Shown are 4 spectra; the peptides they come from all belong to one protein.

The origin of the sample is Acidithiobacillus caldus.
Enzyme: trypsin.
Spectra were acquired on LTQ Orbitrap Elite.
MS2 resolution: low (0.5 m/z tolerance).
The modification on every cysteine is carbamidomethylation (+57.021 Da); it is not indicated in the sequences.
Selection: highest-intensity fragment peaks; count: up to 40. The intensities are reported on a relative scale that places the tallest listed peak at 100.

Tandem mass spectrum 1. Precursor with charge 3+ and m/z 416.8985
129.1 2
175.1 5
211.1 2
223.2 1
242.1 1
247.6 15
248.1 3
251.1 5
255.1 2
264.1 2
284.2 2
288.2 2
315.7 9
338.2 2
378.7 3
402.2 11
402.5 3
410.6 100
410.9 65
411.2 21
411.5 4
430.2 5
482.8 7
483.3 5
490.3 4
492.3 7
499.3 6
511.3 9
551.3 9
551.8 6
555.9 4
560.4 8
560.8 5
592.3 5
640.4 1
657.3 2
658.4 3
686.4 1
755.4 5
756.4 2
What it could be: {"ARTTPIDRYR": "confident, 99%"}
Peaks accounted for: 175.1 (y1), 338.2 (y2), 247.6 (y3++), 410.6 (y6++), 511.3 (y8++), 430.2 (b4), 264.1 (b5++), 640.4 (b6), 755.4 (b7), 592.3 (y4-NH3), 402.2 (a4), 411.2 (p-H2O+++), 756.4 (b7 isotope)

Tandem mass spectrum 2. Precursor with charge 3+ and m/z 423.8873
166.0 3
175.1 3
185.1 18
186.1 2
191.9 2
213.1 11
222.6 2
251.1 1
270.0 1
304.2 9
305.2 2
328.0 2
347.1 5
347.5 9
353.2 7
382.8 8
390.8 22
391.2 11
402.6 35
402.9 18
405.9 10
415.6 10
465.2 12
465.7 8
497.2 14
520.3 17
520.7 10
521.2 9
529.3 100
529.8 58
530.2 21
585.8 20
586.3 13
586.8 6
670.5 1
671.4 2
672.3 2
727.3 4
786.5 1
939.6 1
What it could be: {"VLQM(ox)HANERR": "confident, 98%"}
Peaks accounted for: 175.1 (y1), 166.0 (y2++), 465.2 (y7++), 529.3 (y8++), 585.8 (y9++), 391.2 (y9+++), 213.1 (b2), 405.9 (b7++), 382.8 (y6-H2O++), 520.3 (y8-H2O++), 304.2 (b5-H2O++), 185.1 (a2)

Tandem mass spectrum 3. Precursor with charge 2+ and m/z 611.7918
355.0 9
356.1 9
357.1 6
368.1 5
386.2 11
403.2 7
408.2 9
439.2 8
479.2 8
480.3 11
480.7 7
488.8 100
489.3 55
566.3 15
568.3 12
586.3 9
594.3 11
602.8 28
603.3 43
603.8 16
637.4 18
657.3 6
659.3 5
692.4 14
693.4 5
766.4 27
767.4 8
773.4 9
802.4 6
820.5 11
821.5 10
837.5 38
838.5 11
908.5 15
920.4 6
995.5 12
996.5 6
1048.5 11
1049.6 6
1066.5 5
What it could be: {"MDRQGANFQR": "confident, 99%"}
Peaks accounted for: 692.4 (y6), 820.5 (y7), 488.8 (y8++), 403.2 (b3), 659.3 (b6), 773.4 (b7), 920.4 (b8), 1048.5 (b9), 802.4 (y7-H2O), 386.2 (b3-NH3), 603.3 (p-H2O++), 693.4 (y6 isotope), 1049.6 (b9 isotope)

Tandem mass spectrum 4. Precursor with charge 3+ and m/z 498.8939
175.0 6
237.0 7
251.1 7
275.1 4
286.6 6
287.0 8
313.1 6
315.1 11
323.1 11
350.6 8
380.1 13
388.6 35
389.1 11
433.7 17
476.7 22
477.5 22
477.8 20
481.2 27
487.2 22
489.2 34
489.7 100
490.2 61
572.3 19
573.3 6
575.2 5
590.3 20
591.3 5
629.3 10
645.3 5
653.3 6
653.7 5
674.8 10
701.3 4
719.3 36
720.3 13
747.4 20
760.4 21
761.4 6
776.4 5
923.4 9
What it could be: {"RGVMQGM(ox)EDEAGAK": "fairly confident, 95%"}
Peaks accounted for: 275.1 (y3), 590.3 (y6), 719.3 (y7), 433.7 (y8++), 923.4 (y9), 313.1 (b3), 572.3 (b5), 629.3 (b6), 315.1 (b6++), 776.4 (b7), 388.6 (b7++), 575.2 (b10++), 674.8 (b13++), 701.3 (y7-H2O), 380.1 (b7-NH3++ or b7-H2O++), 591.3 (y6 isotope), 720.3 (y7 isotope)

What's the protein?
Elongation factor G (fusA, A0A1E7YXP9).

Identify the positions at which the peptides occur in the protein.
ARTTPIDRYR (2-11), MDRQGANFQR (144-153), VLQMHANERR (362-371), RGVMQGMEDEAGAK (634-647).

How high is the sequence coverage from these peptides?
Sequence coverage: 44/699 residues, 6%.